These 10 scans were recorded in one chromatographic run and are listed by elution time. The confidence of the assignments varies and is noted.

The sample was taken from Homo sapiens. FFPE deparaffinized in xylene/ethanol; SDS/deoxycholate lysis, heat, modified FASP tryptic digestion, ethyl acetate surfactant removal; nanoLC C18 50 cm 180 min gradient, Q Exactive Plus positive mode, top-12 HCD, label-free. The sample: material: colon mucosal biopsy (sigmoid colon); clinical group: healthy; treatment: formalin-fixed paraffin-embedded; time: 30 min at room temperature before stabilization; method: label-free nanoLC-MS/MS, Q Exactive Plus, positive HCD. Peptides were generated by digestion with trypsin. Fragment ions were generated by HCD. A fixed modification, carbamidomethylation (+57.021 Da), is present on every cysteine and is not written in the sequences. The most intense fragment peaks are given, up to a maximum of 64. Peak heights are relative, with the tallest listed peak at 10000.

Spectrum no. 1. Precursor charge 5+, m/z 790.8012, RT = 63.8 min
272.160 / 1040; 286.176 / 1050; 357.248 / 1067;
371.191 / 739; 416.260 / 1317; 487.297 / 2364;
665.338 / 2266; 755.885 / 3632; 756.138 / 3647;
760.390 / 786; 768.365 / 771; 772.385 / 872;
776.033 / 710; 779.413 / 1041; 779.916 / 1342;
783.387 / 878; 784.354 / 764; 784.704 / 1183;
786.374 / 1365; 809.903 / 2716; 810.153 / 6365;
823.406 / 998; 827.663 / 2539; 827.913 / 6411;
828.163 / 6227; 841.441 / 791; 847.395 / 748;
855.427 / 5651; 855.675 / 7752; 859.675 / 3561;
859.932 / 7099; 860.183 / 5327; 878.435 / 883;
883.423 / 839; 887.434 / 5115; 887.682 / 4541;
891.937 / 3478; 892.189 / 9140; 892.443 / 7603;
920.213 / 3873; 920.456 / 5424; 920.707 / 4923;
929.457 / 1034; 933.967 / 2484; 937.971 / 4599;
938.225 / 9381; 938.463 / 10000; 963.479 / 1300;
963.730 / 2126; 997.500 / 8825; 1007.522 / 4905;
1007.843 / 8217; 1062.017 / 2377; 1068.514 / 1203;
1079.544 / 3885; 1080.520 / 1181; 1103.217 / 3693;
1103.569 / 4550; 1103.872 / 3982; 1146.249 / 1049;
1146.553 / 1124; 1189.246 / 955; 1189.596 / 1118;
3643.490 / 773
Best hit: VTALEQASEPPRPAEHLEPSHDAGREEAATTALAGLAR via the M+1 peak (60%)
What each peak is: y_4 at 416.260, y_5 at 487.297, y_16++ at 779.413, y_20++ at 997.500, y_20+++ at 665.338, y_21++ at 1062.017, y_29+++ at 1007.522, y_31+++ at 1079.544, y_32+++ at 1103.217, b_3 at 272.160, b_9 at 929.457, y_17-H2O++ at 827.913, b_8-NH3 at 783.387, y_16++ isotope at 779.916

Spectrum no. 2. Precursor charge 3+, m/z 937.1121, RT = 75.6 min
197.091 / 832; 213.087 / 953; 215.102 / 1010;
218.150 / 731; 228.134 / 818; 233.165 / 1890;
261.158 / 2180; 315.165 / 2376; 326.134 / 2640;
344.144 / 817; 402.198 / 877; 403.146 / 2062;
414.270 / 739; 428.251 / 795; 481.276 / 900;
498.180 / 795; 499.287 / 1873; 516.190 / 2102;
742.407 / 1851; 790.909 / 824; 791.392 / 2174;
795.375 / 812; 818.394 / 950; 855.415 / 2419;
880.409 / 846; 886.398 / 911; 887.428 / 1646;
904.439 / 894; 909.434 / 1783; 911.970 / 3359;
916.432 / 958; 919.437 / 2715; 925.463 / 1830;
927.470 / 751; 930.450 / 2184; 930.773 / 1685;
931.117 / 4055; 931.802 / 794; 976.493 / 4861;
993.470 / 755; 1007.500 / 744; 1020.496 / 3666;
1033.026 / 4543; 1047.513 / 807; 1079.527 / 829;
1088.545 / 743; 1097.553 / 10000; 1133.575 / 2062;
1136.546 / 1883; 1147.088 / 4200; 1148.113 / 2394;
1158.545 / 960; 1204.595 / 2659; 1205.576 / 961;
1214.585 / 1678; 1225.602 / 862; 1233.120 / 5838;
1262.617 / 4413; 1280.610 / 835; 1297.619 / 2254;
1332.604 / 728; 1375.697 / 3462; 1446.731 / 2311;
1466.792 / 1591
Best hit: [+43.0058]-ATEGDVELELETETSGPERPPEKPR (90%)
Mods: carbamylation on the N-terminus
Elemental formula: C117H189N33O47
Intensity explained: 41%
Organism: Homo sapiens
What each peak is: y_14++ at 790.909, y_15++ at 855.415, y_16++ at 911.970, y_17++ at 976.493, y_18++ at 1033.026, y_19++ at 1097.553, y_20++ at 1147.088, y_21++ at 1204.595, y_22++ at 1233.120, y_23++ at 1297.619, y_19-H2O++ at 1088.545, prec-H2O+++ at 931.117, int(DVE-H2O) at 326.134, int(DVE) at 344.144, int(TEGD) at 403.146

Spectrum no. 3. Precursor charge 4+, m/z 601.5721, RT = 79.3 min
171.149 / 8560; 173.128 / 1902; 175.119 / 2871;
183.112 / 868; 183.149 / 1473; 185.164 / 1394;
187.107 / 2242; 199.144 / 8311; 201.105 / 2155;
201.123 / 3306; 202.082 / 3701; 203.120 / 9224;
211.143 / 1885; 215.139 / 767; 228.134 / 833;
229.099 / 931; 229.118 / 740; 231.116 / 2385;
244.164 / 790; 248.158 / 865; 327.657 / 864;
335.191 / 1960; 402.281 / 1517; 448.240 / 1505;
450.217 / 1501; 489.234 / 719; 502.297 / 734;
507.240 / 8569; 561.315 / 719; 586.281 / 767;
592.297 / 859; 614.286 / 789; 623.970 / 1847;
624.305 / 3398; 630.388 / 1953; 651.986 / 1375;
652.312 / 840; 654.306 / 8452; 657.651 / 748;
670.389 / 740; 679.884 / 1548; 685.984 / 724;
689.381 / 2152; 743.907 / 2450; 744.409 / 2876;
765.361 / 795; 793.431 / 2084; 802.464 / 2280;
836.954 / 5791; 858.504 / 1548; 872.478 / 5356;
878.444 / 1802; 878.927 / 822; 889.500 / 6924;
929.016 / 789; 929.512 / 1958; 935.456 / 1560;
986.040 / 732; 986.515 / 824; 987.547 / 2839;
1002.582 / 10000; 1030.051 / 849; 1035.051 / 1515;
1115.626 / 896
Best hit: MVNSNLASVEELKEIDVEVRK via the M+1 peak (90%)
Mods: none
Elemental formula: C102H176N28O36S
Intensity explained: 28%
Organism: Homo sapiens
What each peak is: y_3 at 402.281, y_5 at 630.388, y_7 at 858.504, y_8 at 987.547, y_9 at 1115.626, y_12++ at 743.907, y_13++ at 793.431, y_14++ at 836.954, y_15++ at 872.478, y_16++ at 929.016, y_17++ at 986.040, b_2 at 231.116, y_11-H2O++ at 670.389, a_2 at 203.120, y_12++ isotope at 744.409, y_16++ isotope at 929.512

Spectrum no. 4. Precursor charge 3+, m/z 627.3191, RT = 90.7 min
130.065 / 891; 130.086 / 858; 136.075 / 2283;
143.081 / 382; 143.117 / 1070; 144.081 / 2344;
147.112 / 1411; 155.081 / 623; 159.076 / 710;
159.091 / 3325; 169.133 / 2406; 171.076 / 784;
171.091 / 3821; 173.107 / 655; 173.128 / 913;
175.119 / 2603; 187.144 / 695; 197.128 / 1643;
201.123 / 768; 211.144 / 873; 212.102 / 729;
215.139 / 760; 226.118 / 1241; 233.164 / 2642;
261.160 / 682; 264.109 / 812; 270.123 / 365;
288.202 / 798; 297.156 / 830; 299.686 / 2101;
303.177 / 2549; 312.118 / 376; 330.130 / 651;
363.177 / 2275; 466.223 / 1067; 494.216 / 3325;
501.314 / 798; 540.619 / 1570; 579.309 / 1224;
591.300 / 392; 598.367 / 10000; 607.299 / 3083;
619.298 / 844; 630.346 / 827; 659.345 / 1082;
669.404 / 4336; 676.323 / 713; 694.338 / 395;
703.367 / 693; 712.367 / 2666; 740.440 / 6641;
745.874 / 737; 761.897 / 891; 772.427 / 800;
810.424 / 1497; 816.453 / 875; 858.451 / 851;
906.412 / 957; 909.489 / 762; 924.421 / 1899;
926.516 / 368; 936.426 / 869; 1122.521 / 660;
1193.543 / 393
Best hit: [+42.0106]-HNVMISTEWAAPNVLR (90%)
Mods: acetylation on the N-terminus
Elemental formula: C83H130N24O24S
Intensity explained: 35%
Organism: Homo sapiens
What each peak is: y_1 at 175.119, y_2 at 288.202, y_4 at 501.314, y_5 at 598.367, y_5++ at 299.686, y_6 at 669.404, y_7 at 740.440, y_8 at 926.516, y_8-NH3 at 909.489, b_5-H2O at 619.298, b_8-H2O at 936.426, b_10-H2O at 1193.543, imm W at 159.091

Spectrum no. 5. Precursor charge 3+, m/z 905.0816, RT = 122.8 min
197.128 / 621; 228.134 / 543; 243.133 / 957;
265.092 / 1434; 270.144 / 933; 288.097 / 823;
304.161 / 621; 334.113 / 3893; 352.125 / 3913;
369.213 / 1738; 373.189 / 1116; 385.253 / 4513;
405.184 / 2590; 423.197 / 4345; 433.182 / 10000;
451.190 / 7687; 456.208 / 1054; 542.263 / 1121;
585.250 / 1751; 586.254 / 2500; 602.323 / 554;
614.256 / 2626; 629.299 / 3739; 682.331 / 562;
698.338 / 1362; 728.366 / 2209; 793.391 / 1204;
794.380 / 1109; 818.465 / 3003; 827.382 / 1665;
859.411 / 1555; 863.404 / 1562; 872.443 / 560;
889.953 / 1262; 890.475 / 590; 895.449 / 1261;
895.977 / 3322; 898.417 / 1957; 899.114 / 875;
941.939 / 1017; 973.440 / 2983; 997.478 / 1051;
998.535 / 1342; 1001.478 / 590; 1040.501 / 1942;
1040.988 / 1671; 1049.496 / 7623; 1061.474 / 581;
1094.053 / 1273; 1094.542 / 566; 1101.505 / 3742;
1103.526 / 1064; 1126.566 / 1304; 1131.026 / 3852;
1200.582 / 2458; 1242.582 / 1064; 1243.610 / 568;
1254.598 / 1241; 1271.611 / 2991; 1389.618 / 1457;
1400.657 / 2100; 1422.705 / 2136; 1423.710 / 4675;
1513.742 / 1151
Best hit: [+42.0106]-HSSVYPTQEELEAVQNMVSHTER (90%)
Mods: acetylation on the N-terminus
Elemental formula: C114H177N33O42S
Intensity explained: 35%
Organism: Homo sapiens
What each peak is: y_2 at 304.161, y_4 at 542.263, y_5 at 629.299, y_6 at 728.366, y_7 at 859.411, y_8 at 973.440, y_9 at 1101.505, y_10 at 1200.582, y_11 at 1271.611, y_12 at 1400.657, y_13 at 1513.742, y_18++ at 1049.496, y_19++ at 1131.026, y_11-NH3 at 1254.598, y_16-NH3++ at 941.939, y_18-H2O++ at 1040.501, y_18-NH3++ at 1040.988, int(PTQE) at 456.208, int(PTQEE) at 585.250, int(PTQEEL) at 698.338

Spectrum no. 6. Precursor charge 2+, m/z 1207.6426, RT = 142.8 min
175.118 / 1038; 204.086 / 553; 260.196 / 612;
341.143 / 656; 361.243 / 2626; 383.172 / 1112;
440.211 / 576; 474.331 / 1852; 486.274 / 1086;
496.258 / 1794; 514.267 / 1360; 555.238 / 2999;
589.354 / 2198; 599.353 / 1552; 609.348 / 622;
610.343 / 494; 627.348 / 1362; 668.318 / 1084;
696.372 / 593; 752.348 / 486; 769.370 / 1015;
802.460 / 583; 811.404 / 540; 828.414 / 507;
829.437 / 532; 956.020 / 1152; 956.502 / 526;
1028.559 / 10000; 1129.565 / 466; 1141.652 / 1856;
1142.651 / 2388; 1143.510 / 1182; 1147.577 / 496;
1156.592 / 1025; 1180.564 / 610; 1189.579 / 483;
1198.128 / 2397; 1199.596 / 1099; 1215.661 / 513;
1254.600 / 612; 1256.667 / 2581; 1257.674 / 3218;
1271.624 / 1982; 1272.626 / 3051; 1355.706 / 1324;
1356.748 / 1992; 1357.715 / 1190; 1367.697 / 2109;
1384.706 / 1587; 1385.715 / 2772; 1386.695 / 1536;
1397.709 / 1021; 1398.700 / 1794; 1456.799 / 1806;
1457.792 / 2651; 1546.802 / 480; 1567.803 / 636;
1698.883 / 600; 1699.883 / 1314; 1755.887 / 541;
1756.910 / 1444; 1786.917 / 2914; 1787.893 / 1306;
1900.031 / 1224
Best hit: [+42.0106]-MKTILSNQTVDIPENVDITLK (95%)
Mods: acetylation on the N-terminus
Elemental formula: C105H180N26O36S
Intensity explained: 42%
Organism: Homo sapiens
What each peak is: y_2 at 260.196, y_3 at 361.243, y_4 at 474.331, y_5 at 589.354, y_7 at 802.460, y_9 at 1028.559, y_10 at 1141.652, y_11 at 1256.667, y_13 at 1456.799, y_15 at 1698.883, y_14-NH3 at 1567.803, int(PEN) at 341.143, int(PENV) at 440.211, int(PENVD) at 555.238, int(PENVDI) at 668.318, y_10 isotope at 1142.651, y_11 isotope at 1257.674, y_13 isotope at 1457.792

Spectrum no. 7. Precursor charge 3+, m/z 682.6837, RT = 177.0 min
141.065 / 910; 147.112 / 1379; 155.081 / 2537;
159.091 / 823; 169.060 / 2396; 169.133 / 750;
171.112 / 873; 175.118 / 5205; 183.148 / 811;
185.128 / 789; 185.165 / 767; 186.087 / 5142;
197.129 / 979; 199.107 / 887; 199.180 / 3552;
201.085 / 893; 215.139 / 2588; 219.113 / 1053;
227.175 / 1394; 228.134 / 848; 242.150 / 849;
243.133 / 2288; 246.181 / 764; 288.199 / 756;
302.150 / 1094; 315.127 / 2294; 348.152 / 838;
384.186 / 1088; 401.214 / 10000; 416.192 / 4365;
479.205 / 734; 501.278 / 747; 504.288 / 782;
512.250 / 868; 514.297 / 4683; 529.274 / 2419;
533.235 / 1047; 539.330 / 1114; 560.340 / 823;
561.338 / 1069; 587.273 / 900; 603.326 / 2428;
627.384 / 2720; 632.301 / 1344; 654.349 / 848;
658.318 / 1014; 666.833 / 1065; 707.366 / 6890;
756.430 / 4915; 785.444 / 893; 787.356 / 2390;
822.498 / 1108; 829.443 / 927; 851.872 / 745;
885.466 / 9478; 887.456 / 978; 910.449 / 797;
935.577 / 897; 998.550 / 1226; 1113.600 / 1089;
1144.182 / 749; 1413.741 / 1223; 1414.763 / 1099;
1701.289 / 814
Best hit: GQEAFVPGFNIEELLPER via the M+1 peak (90%)
Mods: none
Elemental formula: C93H141N23O29
Intensity explained: 71%
Organism: Homo sapiens
What each peak is: y_1 at 175.118, y_3 at 401.214, y_4 at 514.297, y_5 at 627.384, y_6 at 756.430, y_7 at 885.466, y_8 at 998.550, y_12 at 1413.741, y_12++ at 707.366, b_2 at 186.087, b_3 at 315.127, b_5 at 533.235, b_6 at 632.301, y_3-NH3 at 384.186, b_2-NH3 at 169.060, int(PG) at 155.081, int(VP-CO) at 169.133, int(VP) at 197.129, int(LL-CO) at 199.180, int(EA) at 201.085, int(IE-CO) at 215.139, int(AF) at 219.113, int(LL) at 227.175, int(NI) at 228.134, int(IE) at 243.133, int(PGF) at 302.150, int(PGFN) at 416.192, int(PGFNI) at 529.274, int(PGFNIE) at 658.318

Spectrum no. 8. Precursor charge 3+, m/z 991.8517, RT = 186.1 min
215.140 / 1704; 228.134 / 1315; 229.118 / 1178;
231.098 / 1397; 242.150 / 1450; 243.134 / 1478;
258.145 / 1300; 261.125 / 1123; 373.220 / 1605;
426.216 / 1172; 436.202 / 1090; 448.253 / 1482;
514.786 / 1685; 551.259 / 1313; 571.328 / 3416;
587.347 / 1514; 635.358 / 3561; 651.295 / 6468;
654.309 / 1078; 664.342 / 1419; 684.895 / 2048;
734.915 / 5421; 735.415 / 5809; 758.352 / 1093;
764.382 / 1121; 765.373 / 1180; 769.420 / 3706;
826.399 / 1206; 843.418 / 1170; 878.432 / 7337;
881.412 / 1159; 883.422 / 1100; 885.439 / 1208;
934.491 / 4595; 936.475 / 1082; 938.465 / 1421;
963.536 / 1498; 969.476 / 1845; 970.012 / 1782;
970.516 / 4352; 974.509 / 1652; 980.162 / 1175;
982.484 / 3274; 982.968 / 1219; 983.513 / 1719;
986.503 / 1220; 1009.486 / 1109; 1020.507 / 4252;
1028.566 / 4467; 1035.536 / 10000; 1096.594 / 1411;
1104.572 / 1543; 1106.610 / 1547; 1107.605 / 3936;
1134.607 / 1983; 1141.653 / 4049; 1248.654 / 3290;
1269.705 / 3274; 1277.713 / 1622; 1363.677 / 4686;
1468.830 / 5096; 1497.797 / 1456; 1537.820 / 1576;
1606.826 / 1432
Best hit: [+42.0106]-TELADKVTKLQVELDNVTGLLSQSDSK (55%); alternatively TELADKVTK[+42.0106]LQVELDNVTGLLSQSDSK (30%)
Same sequence; the site is what is uncertain.
Organism: Homo sapiens
What each peak is under the best match: y_4 at 436.202, y_6 at 651.295, y_7 at 764.382, y_9 at 934.491, y_10 at 1035.536, y_11 at 1134.607, y_12 at 1248.654, y_13 at 1363.677, b_9 at 1028.566, b_9++ at 514.786, b_10 at 1141.653, b_10++ at 571.328, b_11 at 1269.705, b_11++ at 635.358, b_12++ at 684.895, b_17++ at 970.012, b_20-H2O++ at 1096.594, int(VTG) at 258.145

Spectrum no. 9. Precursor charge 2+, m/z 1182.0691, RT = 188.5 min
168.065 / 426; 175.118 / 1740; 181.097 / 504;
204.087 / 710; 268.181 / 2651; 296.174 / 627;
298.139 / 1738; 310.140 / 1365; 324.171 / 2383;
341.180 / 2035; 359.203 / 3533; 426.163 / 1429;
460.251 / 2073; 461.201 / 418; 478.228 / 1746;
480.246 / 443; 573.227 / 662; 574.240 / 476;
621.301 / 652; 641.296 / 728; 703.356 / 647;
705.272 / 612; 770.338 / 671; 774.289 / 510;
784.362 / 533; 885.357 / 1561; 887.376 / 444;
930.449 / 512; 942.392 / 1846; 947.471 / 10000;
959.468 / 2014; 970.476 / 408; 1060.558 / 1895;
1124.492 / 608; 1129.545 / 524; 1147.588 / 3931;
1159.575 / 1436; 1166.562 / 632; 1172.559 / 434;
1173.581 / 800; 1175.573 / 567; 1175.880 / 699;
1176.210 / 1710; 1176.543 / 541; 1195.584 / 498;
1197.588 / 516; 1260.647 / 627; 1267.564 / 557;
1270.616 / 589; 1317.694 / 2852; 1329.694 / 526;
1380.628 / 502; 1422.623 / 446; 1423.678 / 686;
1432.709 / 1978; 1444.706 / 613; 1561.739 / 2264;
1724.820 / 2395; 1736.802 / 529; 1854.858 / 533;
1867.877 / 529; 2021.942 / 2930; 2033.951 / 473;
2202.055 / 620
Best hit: [+42.0106]-WLPAEYEDGLSLPFGWTPSR (99%)
Mods: acetylation on the N-terminus
Elemental formula: C112H155N25O32
Intensity explained: 51%
Organism: Homo sapiens
What each peak is: y_1 at 175.118, y_3 at 359.203, y_4 at 460.251, y_6 at 703.356, y_8 at 947.471, y_9 at 1060.558, y_10 at 1147.588, y_12 at 1317.694, y_13 at 1432.709, y_15 at 1724.820, y_18 at 2021.942, y_8-NH3 at 930.449, b_2-H2O at 324.171, b_5-H2O at 621.301, b_6-H2O at 784.362, int(PAE) at 298.139, int(PAEY) at 461.201, int(PAEYED) at 705.272

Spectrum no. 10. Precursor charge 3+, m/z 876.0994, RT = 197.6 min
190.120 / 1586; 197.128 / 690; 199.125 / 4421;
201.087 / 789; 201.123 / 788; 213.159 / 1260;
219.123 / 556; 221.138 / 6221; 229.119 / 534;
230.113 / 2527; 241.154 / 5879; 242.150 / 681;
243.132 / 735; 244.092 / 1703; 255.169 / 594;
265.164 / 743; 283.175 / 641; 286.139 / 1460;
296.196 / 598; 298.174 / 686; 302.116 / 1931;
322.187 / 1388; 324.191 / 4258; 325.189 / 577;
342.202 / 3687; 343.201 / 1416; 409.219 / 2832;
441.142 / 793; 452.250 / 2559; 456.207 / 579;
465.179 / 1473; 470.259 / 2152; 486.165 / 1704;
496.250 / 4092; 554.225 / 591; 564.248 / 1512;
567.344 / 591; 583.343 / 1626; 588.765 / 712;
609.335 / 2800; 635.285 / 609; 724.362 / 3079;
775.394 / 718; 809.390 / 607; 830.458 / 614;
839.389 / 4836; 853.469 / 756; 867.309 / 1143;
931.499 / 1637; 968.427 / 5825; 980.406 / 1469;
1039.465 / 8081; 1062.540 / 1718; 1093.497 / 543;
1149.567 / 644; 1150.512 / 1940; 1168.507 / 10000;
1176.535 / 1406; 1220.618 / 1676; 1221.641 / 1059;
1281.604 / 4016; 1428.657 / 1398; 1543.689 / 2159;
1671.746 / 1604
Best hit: [+42.0106]-VLTQIGTSIQDFIEAEDDLSSFR (99%)
Mods: acetylation on the N-terminus
Elemental formula: C115H180N28O42
Intensity explained: 49%
Organism: Homo sapiens
What each peak is: y_2 at 322.187, y_3 at 409.219, y_4 at 496.250, y_5 at 609.335, y_6 at 724.362, y_7 at 839.389, y_8 at 968.427, y_9 at 1039.465, y_10 at 1168.507, y_11 at 1281.604, y_12 at 1428.657, y_13 at 1543.689, y_14 at 1671.746, b_2 at 255.169, y_10-H2O at 1150.512, int(EA) at 201.087, int(SI) at 201.123, int(DL) at 229.119, int(TQ) at 230.113, int(QI) at 242.150, int(IE) at 243.132, int(QD) at 244.092